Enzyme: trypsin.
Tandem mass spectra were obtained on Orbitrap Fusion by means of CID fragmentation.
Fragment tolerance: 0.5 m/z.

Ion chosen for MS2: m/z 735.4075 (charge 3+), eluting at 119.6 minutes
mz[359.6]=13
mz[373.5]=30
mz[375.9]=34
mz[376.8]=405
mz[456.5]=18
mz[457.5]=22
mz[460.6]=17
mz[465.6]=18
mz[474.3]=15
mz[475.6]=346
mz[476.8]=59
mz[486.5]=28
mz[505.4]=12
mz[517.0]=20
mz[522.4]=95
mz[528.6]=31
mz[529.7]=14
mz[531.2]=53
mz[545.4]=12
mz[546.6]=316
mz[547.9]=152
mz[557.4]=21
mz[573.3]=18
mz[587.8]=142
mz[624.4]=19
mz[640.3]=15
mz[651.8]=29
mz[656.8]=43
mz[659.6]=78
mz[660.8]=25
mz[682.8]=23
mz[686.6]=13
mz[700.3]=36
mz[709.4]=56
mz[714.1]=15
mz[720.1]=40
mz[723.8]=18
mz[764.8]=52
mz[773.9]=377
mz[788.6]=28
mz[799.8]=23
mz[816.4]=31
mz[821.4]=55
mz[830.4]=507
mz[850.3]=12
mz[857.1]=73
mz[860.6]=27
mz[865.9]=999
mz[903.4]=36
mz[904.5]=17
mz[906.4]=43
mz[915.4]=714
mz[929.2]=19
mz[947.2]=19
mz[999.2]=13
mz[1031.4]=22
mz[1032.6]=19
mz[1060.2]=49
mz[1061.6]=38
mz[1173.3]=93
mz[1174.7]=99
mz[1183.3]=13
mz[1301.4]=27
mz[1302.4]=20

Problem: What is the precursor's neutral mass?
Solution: Evaluating 3 × (m/z − 1.00728) gives 2203.201 Da.

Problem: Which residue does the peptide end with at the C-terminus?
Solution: K, that is, lysine.

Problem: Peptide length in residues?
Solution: A total of 16 residues.

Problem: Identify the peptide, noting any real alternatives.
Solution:
1. (tmt)-ETSPESSLIQDEIAVK(tmt) 99%

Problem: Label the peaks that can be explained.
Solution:
  865.9 b14^2
  915.4 b15^2
  830.4 b13^2
  376.8 y1
  773.9 b12^2
  475.6 y2
  546.6 y3
  587.8 b9^2
  659.6 y4
  476.8 y2 M+1
  531.2 b8^2
  906.4 b15-H2O^2
  700.3 b11-H2O^2
  528.6 y3-H2O
  788.6 y5
  860.6 b6
  457.5 y2-H2O
  529.7 y3-H2O M+1